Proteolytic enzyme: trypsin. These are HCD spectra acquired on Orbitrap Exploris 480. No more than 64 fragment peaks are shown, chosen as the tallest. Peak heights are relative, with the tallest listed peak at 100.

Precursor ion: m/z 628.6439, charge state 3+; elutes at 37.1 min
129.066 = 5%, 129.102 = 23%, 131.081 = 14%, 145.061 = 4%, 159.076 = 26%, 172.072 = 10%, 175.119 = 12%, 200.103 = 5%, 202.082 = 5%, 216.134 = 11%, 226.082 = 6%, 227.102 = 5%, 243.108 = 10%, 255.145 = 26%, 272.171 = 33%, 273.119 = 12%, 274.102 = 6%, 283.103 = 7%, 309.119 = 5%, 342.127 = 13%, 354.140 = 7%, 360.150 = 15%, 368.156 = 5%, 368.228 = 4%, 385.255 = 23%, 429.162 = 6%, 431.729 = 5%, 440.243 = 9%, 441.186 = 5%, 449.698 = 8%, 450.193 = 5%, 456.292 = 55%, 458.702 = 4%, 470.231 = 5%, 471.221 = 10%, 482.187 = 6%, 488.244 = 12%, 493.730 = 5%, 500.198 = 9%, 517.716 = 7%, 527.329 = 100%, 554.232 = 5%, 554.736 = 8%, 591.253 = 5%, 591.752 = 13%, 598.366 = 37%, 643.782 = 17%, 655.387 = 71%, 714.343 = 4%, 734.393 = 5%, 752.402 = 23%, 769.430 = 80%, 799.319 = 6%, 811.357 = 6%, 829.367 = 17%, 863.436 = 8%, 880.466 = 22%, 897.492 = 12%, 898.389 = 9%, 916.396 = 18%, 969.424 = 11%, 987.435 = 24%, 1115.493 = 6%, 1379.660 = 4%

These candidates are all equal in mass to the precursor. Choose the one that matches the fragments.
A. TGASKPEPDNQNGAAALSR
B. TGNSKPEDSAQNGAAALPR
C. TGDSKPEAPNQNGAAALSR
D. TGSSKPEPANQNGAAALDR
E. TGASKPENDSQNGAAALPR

TGNSKPEDSAQNGAAALPR, option B. Totals of matched b and y ions: 3 for A, 21 for B, 4 for C, 3 for D and 14 for E.

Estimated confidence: very high, 99%
Assigned peaks: 527.33 = y5; 769.43 = y8; 655.39 = y7; 456.29 = y4; 598.37 = y6; 272.17 = y2; 255.15 = y2-NH3; 159.08 = b2; 987.44 = b10; 385.26 = y3; 752.40 = y8-NH3; 880.47 = y9-NH3; 916.40 = b9; 643.78 = b13 2+; 829.37 = b8; 360.15 = b4; 131.08 = a2; 342.13 = internal-PED; 897.49 = y9; 175.12 = y1; 488.24 = b5; 273.12 = b3; 969.42 = b10-H2O; 216.13 = internal-SK; 471.22 = b5-NH3; 243.11 = internal-QN; 172.07 = internal-GN; 898.39 = b9-H2O; 500.20 = internal-PEDSA; 449.70 = b9-H2O 2+; 863.44 = y17 2+; 274.10 = internal-DSA; 1115.49 = b11; 429.16 = internal-PEDS; 811.36 = b8-H2O; 202.08 = internal-NS; 200.10 = internal-AQ; 450.19 = b9-NH3 2+; 470.23 = b5-H2O; 227.10 = internal-PE; 129.07 = internal-GA; 714.34 = b7; 368.23 = y3-NH3; 1379.66 = y14-NH3; 458.70 = b9 2+